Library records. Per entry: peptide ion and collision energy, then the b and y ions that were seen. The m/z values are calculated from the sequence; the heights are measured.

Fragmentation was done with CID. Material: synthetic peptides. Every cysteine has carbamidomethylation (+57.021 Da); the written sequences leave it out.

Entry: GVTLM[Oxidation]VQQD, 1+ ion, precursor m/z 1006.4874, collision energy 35
390.16	7	y3
489.23	7	y4
518.26	17	b5
617.33	53	b6
636.27	23	y5
745.39	54	b7
749.35	15	y6
850.40	28	y7
873.45	100	b8

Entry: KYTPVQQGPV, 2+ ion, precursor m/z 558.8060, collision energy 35
215.14	7	y2
272.16	8	y3
292.17	5	b2
359.20	4	b6(2+)
393.21	33	b3
400.22	13	y4
423.23	4	b7(2+)
451.74	5	b8(2+)
500.27	100	b9(2+)
528.28	22	y5
589.33	17	b5
627.35	5	y6
717.39	26	b6
724.40	54	y7
825.45	4	y8
845.45	12	b7
902.47	13	b8
988.51	4	y9
999.53	2	b9

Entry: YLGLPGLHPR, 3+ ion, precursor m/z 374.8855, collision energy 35
136.59	4	y2(2+)
277.15	18	b2
338.70	22	y6(2+)
395.24	1	y7(2+)
423.75	100	y8(2+)
480.29	8	y9(2+)
676.39	1	y6

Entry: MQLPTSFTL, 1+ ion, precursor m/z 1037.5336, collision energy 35
373.19	2	b3
571.29	3	b5
658.32	8	b6
665.35	100	y6
778.43	42	y7
805.39	48	b7
906.49	29	y8

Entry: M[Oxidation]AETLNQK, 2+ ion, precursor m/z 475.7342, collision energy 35
147.11	5	y1
219.08	35	b2
275.17	16	y2
302.18	5	y5(2+)
348.12	32	b3
366.70	5	y6(2+)
389.21	41	y3
402.22	11	y7(2+)
449.17	41	b4
502.30	27	y4
562.25	19	b5
603.35	100	y5
676.30	14	b6
732.39	81	y6
803.43	19	y7
804.36	19	b7

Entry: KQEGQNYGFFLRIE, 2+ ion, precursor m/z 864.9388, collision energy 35
257.16	3	b2
261.14	2	y2
386.20	10	b3
417.25	30	y3
443.22	4	b4
522.78	3	y8(2+)
530.33	27	y4
571.28	6	b5
672.34	1	y11(2+)
677.40	58	y5
685.33	11	b6
734.87	79	b12(2+)
736.86	4	y12(2+)
791.41	100	b13(2+)
800.89	26	y13(2+)
824.47	22	y6
848.39	22	b7
881.49	87	y7
905.41	4	b8
1044.55	54	y8
1052.48	17	b9
1158.59	48	y9
1199.55	10	b10
1286.65	11	y10
1312.63	14	b11
1343.67	68	y11
1472.72	66	y12
1600.78	18	y13

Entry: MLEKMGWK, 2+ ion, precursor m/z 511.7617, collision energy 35
147.11	1	y1
245.13	18	b2
333.19	3	y2
374.17	10	b3
390.21	17	y3
446.24	33	y7(2+)
502.27	27	b4
521.25	15	y4
633.31	8	b5
649.35	25	y5
690.33	3	b6
778.39	100	y6
876.41	16	b7
891.48	23	y7

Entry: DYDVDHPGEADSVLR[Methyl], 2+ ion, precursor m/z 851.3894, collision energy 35
279.10	1	b2
394.12	5	b3
479.25	7	y9(2+)
488.32	15	y4
493.19	2	b4
547.78	10	y10(2+)
603.35	4	y5
605.30	3	y11(2+)
608.22	3	b5
654.83	11	y12(2+)
674.38	8	y6
700.78	3	b13(2+)
712.34	8	y13(2+)
745.28	36	b6
793.88	37	y14(2+)
803.43	4	y7
842.33	28	b7
860.45	7	y8
899.35	2	b8
957.50	100	y9
1028.40	6	b9
1094.56	13	y10
1099.43	3	b10
1209.59	8	y11
1214.46	14	b11
1513.64	3	b14

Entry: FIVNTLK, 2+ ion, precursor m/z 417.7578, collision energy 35
261.16	29	b2
360.23	2	b3
475.29	7	y4
574.36	100	y5
575.32	40	b5
687.44	4	y6
688.40	2	b6

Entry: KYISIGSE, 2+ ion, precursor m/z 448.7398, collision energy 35
148.06	23	y1
235.09	11	y2
292.11	50	y3
375.21	4	b7(2+)
405.25	92	b3
492.23	100	y5
605.31	90	y6
662.39	18	b6
749.42	37	b7